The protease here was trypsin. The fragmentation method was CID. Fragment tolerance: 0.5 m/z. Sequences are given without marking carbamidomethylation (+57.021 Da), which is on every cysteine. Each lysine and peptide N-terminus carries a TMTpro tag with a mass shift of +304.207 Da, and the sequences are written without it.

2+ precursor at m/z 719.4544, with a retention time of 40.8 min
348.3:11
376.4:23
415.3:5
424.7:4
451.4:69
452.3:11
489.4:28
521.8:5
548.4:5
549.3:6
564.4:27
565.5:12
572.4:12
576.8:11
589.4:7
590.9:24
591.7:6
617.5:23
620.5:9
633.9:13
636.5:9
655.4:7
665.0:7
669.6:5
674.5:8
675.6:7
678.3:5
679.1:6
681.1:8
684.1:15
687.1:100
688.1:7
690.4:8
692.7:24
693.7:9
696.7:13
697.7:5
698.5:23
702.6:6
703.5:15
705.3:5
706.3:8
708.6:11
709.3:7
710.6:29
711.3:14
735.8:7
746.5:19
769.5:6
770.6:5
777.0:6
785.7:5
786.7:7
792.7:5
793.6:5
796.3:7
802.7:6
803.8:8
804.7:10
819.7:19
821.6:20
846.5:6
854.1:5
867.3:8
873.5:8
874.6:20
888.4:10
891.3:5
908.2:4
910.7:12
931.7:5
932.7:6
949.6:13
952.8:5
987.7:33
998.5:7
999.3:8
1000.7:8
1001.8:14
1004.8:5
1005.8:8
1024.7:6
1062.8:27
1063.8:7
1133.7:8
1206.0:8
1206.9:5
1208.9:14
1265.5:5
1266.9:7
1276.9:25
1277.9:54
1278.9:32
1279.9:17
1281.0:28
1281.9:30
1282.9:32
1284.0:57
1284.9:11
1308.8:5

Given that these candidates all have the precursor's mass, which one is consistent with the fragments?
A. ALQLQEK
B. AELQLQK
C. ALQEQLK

C (ALQEQLK). Matching b and y ions: 9 for A, 6 for B and 12 for C.

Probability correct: 99%
Fragment matches: 348.3 a1, 376.4 b1, 451.4 y1, 452.3 y1 13C, 489.4 b2, 564.4 y2, 565.5 y2 13C, 617.5 b3, 674.5 y3-H2O, 692.7 y3, 693.7 y3 13C, 710.6 precursor-H2O++, 746.5 b4, 821.6 y4, 874.6 b5, 949.6 y5, 987.7 b6, 1062.8 y6, 1063.8 y6 13C